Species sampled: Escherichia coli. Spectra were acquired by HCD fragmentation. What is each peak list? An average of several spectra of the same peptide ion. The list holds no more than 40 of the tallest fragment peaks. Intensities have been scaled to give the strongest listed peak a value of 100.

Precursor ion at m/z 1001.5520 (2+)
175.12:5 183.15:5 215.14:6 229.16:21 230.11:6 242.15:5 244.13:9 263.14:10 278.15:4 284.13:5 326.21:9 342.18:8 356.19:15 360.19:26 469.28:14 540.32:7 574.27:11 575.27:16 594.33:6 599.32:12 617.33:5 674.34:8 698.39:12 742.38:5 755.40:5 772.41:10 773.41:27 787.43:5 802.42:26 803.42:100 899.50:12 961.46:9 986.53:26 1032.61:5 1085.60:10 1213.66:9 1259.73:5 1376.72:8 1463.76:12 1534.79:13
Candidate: VVNIA(+42.05)SYQVSPNDVVSIR (probable, 90%)
Mods: trimethylation on A5
Chemical formula: C89H148N24O28
Theoretical neutral mass: 2001.0895 Da
Explained intensity: 18%
Backbone bonds with an ion: 7 of 17
Stretches of unproven order: V1-A5, P11-I17
Fragment matches:
175.12,y1
772.41,b7-NH3
899.50,y8
986.53,y9
1085.60,y10
1213.66,y11
1376.72,y12
1463.76,y13